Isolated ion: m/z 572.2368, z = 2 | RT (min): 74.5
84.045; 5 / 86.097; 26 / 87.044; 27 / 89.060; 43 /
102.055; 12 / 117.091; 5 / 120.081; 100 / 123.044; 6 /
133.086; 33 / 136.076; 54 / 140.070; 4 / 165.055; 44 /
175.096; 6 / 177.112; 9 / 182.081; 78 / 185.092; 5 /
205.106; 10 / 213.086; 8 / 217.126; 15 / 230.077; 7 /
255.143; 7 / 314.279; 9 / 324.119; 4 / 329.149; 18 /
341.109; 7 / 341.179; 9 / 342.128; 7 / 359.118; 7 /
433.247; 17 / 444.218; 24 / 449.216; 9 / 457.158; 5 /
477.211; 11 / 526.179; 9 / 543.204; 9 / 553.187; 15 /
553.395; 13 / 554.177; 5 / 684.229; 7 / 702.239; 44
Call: (-17.03)-QTEDNMLFY
Chance of being right: 0.99
Molecular formula: C51H70N10O18S
Theoretical neutral mass: 1142.4590 Da
Backbone bonds with an ion: 6 of 8
Organism: Homo sapiens
Residues the ladder does not order: Q1-T2, N5-M6
Ions assigned:
- a1, 84.045
- imm. L/I, 86.097
- imm. E, 102.055
- imm. F, 120.081
- imm. Y, 136.076
- y1, 182.081
- a2, 185.092
- b2, 213.086
- int. DN, 230.077
- b3-H2O, 324.119
- y2, 329.149
- int. EDN-H2O, 341.109
- b3, 342.128
- int. EDN, 359.118
- b4, 457.158
- b5-H2O, 553.187
- b5-NH3, 554.177
- b6-H2O, 684.229
- b6, 702.239

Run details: The sample originates from Homo sapiens. Immunopeptidomes of renal cell carcinoma tumours from 13 patients were profiled to find tumour-specific HLA class I ligands and neoantigens. Patient exome sequencing gave personalised protein databases. Peptides were identified by database search and de novo sequencing, and each tumour's peptides were fractionated and run as a fraction series. Sample conditions: material: kidney tumour tissue; clinical group: renal cell carcinoma; extract: HLA class I immunopeptides (W6/32 immunoprecipitation); fraction: 5. The analysis was done without digesting the sample with a protease. MS used: Q Exactive HF.